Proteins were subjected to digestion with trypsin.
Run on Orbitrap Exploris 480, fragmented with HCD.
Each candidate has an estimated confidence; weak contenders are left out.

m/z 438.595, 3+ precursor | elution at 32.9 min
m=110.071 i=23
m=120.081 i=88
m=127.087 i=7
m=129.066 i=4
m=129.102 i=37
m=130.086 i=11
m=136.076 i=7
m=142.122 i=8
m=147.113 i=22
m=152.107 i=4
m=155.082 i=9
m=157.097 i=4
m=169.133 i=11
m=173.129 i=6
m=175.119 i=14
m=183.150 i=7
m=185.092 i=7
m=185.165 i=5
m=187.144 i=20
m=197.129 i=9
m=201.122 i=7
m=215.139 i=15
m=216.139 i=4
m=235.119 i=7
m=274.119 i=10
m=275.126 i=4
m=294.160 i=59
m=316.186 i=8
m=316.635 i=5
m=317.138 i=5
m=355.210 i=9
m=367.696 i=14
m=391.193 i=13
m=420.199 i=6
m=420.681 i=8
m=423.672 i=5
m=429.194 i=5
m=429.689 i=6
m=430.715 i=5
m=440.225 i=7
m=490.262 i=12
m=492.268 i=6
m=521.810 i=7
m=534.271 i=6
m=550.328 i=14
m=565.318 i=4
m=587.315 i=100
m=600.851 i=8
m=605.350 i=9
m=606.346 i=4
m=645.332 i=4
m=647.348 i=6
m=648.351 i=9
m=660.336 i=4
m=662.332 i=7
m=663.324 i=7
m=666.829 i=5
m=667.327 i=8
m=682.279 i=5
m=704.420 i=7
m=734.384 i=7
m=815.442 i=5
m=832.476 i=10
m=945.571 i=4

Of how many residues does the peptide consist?
Residue count: 12.

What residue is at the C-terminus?
Lysine (K).

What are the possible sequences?
* LTGPIQVIHHAK (0.99)

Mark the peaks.
110.071: imm. H | 129.102: y1-H2O | 130.086: y1-NH3 | 147.113: y1 | 187.144: a2 | 197.129: b2-H2O | 201.122: y2-NH3 | 215.139: b2 | 355.210: y3 | 492.268: y4 | 521.810: y9 2+ | 550.328: y10 2+ | 600.851: y11 2+ | 605.350: y5 | 704.420: y6 | 815.442: y7-NH3 | 832.476: y7 | 945.571: y8